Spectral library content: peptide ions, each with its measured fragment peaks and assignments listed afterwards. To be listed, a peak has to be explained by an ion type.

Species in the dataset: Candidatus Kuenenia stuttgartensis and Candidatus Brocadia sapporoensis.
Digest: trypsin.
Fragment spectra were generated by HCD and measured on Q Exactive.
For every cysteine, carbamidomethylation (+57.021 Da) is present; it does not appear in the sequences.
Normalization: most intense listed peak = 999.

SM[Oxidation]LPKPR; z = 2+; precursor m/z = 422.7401
60.045	71	a_1
70.066	163	P immonium
84.082	223	K-NH3 immonium
86.097	589	L/I immonium
112.088	23	R-NH3 immonium
158.093	23	y_1-NH3
171.077	230	b_2-CH4SO
175.120	99	y_1
226.155	91	internal-PK
235.075	701	b_2
249.164	212	y_4++
255.146	128	y_2-NH3
272.173	205	y_2
284.162	84	b_3-CH4SO
305.707	87	y_5++
347.225	23	y_6-CH4SO++
348.160	34	b_3
379.226	27	y_6++
390.742	102	p-CH4SO++
400.270	60	y_3
480.296	39	y_4-NH3
497.321	999	y_4
610.406	279	y_5
Assignment confidence: firm